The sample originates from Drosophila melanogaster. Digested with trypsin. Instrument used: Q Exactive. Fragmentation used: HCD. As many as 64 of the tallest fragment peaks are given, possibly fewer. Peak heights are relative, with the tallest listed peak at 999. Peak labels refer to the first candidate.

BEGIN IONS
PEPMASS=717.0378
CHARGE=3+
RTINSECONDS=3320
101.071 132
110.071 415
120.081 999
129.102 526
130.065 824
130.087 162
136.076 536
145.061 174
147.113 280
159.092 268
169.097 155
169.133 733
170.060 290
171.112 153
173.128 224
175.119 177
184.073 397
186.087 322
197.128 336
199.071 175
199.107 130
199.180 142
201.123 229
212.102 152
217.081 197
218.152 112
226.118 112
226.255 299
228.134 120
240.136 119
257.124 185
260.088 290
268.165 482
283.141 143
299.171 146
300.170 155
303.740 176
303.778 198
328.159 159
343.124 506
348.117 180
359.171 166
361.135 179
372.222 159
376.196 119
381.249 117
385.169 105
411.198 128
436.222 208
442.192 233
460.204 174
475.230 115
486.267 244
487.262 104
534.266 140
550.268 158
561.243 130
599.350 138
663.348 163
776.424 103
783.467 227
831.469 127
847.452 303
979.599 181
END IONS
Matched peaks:
147.11,y1
218.15,y2
436.22,y4
550.27,y5
663.35,y6
145.06,b2
260.09,b3
361.14,b4
460.20,b5
129.10,y1-H2O
130.09,y1-NH3
201.12,y2-NH3
372.22,y4-CH4SO
486.27,y5-CH4SO
599.35,y6-CH4SO
783.47,y8-CH4SO
979.60,y10-CH4SO
343.12,b4-H2O
442.19,b5-H2O
186.09,int(AGG)
257.12,int(AGGA)
268.17,int(PVA)
299.17,int(LNA)
381.25,int(PVAL)
120.08,F immonium
First choice: SGDTVFAGGAAATPVALLNAM(ox)AK (0.90)
PTMs: oxidation on M21
Molecular formula: C93H153N25O31S
Precursor mass error: +1.4 ppm
From protein: GM14349p (anon-WO0153538.36, Q9VAC1)
Position in protein: 60-82